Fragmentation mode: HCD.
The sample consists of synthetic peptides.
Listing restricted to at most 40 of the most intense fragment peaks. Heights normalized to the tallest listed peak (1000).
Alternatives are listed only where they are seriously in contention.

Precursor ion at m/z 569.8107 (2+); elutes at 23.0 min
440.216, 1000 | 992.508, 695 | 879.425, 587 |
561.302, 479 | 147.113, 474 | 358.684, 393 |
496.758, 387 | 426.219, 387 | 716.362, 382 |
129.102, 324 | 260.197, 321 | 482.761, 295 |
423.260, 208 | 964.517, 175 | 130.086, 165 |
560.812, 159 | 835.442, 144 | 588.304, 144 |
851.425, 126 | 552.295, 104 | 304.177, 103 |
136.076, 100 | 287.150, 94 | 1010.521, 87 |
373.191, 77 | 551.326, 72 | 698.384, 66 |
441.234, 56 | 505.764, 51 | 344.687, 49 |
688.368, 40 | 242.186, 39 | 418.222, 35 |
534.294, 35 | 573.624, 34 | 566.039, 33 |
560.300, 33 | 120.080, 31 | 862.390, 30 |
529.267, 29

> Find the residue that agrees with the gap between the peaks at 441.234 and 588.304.
The interval measures 147.070 and matches phenylalanine (F), residue mass 147.068.

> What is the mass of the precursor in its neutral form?
The value is 1137.607 Da, the product of (m/z − 1.00728) and 2.

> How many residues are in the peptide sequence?
The peptide is 8 residues long.

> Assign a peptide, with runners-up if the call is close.
FRHFQYLK (prob. 0.99)

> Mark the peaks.
- immonium F, 120.08
- y_1-H2O, 129.10
- y_1-NH3, 130.09
- immonium Y, 136.08
- y_1, 147.11
- y_2-H2O, 242.19
- y_2, 260.20
- b_2-NH3, 287.15
- b_2, 304.18
- b_5++, 358.68
- y_6++, 418.22
- y_3, 423.26
- b_6++, 440.22
- b_3, 441.23
- b_7++, 496.76
- y_4-NH3, 534.29
- p-NH3++, 561.30
- b_4, 588.30
- a_5, 688.37
- y_5, 698.38
- b_5, 716.36
- y_6, 835.44
- a_6, 851.43
- b_6-NH3, 862.39
- b_6, 879.43
- a_7, 964.52
- b_7, 992.51

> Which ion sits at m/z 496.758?
The peak at m/z 496.758 is the ion b_7++, which here means the first 7 residues (FRHFQYL), charge 2+.

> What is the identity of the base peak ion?
m/z 440.216 is assigned as b_6++, that is, the first 6 residues (FRHFQY), charge 2+.

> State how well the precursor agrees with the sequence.
theoretical_mz=569.8115; error=-1.3 ppm.